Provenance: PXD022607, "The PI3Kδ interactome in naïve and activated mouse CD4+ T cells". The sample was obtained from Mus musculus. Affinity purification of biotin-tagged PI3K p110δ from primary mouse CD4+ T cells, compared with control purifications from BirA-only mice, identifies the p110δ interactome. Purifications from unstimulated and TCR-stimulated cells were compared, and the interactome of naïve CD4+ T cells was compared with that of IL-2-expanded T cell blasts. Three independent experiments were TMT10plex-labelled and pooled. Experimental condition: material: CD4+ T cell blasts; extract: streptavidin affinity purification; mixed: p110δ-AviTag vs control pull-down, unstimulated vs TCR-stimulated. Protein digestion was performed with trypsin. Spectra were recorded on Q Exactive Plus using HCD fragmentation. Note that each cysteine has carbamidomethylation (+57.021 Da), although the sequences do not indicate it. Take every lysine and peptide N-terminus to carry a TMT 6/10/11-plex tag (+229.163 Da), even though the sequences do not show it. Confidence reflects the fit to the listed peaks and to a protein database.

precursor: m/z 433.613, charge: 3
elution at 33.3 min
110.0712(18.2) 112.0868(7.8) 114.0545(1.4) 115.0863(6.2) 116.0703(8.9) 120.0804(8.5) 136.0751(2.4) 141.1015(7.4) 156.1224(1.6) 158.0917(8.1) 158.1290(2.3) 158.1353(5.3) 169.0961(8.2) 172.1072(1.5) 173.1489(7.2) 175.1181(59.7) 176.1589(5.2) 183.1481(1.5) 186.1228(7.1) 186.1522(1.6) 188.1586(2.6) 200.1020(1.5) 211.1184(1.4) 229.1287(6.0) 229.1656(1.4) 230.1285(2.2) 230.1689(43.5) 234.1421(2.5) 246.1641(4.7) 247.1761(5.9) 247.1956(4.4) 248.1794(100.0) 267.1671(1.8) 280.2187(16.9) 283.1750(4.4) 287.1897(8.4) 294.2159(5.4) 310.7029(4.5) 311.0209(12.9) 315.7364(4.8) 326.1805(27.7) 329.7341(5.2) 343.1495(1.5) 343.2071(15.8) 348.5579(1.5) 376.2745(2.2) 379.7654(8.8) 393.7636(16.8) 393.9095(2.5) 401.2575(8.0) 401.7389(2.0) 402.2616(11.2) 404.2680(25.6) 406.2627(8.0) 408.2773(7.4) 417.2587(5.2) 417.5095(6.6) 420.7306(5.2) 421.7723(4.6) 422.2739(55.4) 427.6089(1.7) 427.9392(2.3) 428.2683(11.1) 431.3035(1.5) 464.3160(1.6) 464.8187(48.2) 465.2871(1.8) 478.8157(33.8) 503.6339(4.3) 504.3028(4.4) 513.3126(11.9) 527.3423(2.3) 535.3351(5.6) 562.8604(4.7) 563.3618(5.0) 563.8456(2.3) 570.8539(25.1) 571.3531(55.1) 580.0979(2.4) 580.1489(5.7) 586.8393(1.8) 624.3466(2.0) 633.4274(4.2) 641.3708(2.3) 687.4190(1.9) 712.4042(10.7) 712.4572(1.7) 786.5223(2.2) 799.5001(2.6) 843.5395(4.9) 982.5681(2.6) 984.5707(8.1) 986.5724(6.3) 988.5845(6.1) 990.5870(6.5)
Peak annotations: y1 175.1181 | b4++ 422.2739 | cleaved tag 230.1689 | b5++ 478.8157 | y3-NH3 326.1805 | b3++ 393.7636 | y3 343.2071 | y5 513.3126 | y7 712.4042 | y1-NH3 158.0917 | imm(R-NH3) 112.0868 | y2-NH3 229.1287 | b1++ 294.2159 | b2++ 329.7341 | b7++ iso1 563.3618 | b4 843.5395 | b7++ 562.8604 | y6 641.3708 | prec-NH3+++ 427.9392 | b6++ 527.3423 | b3 786.5223 | y6-NH3 624.3466 | prec-H2O+++ 427.6089 | y3++ 172.1072
Peptide: KAQGIPAR
Posterior probability: 0.99
Chemical formula: C52[13C]8H105N15[15N]2O14 | Matched intensity: 37% | Bonds covered: 7 of 7 | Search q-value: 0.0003 | Order not shown by the fragments: none